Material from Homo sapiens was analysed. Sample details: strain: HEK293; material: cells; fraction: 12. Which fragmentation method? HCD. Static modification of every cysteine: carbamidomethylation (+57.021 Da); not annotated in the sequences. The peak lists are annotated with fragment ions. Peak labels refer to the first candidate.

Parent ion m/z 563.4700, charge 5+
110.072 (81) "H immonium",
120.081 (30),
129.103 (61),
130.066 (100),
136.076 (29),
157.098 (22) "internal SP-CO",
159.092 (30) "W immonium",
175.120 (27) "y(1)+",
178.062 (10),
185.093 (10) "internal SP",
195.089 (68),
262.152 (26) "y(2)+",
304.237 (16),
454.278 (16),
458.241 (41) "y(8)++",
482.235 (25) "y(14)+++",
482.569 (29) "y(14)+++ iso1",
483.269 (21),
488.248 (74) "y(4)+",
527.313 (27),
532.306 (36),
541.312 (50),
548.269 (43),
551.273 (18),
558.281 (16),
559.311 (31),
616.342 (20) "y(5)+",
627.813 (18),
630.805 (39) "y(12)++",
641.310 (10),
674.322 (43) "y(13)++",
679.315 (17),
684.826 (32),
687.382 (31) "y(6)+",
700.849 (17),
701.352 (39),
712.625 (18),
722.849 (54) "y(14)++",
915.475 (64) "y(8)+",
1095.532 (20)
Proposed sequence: (+42.01)-HSSAATSRGAAGWSPSSSGNPMAKPESR - probable, 90%
Molecular formula: C115H181N39O42S
Monoisotopic mass: 2812.2947 Da
Matched intensity: 45%
Bond coverage: 9 of 27
Source protein: Peroxynitrite isomerase THAP4 (THAP4, Q8WY91)
Location: 115-142
Organism: Homo sapiens
Observed mass: 2812.314 Da
Order not shown by the fragments: H1-S14, S17-N20, P21-M22, P25-E26